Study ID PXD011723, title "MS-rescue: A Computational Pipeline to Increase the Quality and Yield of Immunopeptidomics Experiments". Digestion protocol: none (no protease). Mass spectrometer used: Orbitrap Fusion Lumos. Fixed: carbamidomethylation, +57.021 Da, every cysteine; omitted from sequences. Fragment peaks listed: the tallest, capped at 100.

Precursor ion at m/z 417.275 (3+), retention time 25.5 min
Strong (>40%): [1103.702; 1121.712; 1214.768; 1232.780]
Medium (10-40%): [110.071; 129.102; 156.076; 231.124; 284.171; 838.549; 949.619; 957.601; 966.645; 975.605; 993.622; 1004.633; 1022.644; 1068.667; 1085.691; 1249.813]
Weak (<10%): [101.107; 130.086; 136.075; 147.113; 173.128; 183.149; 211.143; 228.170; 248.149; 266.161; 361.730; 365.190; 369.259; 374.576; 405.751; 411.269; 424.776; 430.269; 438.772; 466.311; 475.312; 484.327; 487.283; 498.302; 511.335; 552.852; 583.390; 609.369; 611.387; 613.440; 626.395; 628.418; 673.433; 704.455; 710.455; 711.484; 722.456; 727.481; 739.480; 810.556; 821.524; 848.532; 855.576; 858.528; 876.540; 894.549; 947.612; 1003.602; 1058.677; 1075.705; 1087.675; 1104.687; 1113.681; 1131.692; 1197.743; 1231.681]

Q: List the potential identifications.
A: KVLRELVKHK
Posterior probability: 99%

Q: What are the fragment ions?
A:
101.107 → a1
110.071 → imm. H
129.102 → y1-H2O
130.086 → y1-NH3
147.113 → y1
211.143 → b2-NH3
228.170 → b2
266.161 → y2-H2O
284.171 → y2
361.730 → b6-NH3^2+
369.259 → int. VLR
374.576 → y9^3+
411.269 → prec-H2O^3+
475.312 → b8-NH3^2+
498.302 → int. VLRE
511.335 → y4
552.852 → y9-NH3^2+
609.369 → b5-NH3
626.395 → b5
711.484 → a6
722.456 → b6-NH3
739.480 → b6
810.556 → a7
821.524 → b7-NH3
838.549 → b7
949.619 → b8-NH3
966.645 → b8
1004.633 → y8-H2O
1022.644 → y8
1075.705 → a9
1085.691 → b9-H2O
1103.702 → b9
1104.687 → y9-NH3
1121.712 → y9
1249.813 → prec